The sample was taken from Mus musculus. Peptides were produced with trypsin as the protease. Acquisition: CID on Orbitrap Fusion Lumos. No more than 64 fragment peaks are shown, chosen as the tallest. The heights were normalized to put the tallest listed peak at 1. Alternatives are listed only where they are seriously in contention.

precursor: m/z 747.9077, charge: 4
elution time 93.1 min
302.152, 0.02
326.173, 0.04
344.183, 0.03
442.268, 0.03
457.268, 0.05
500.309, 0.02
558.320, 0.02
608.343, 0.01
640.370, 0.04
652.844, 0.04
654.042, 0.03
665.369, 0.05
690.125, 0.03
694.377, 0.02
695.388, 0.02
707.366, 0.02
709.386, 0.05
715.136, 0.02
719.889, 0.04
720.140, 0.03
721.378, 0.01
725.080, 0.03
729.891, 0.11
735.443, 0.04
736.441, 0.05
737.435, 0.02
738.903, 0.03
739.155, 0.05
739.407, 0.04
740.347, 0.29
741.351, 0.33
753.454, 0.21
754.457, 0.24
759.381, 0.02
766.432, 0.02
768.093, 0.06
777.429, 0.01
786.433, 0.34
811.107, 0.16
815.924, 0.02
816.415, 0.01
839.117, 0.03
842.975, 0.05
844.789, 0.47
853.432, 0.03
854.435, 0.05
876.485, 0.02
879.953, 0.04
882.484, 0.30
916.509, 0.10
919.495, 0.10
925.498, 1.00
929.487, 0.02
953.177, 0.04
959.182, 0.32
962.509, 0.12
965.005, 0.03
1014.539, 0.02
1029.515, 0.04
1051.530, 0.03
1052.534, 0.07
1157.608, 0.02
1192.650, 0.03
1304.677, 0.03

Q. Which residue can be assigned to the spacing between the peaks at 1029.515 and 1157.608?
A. That is a gap of 128.093, so it matches lysine (K) (residue mass 128.095).

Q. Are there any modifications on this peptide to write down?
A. No, none.

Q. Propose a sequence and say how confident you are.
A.
1) ITELTEENVKFIIENTDLAVANSIRR, probability 99%

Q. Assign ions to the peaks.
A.
b3-H2O+ 326.173
b3+ 344.183
b4+ 457.268
y9++ 500.309
b5+ 558.320
y11++ 608.343
b11++ 652.844
y17+++ 654.042
y12++ 665.369
y24++++ 694.377
b12++ 709.386
y13-NH3++ 721.378
y19+++ 725.080
y13++ 729.891
y20+++ 768.093
y14-H2O++ 777.429
y14++ 786.433
y21+++ 811.107
y15++ 842.975
y22+++ 844.789
y23+++ 882.484
y16++ 916.509
y24+++ 925.498
b16-NH3++ 929.487
y25+++ 959.182
b9+ 1029.515
b10+ 1157.608
b11+ 1304.677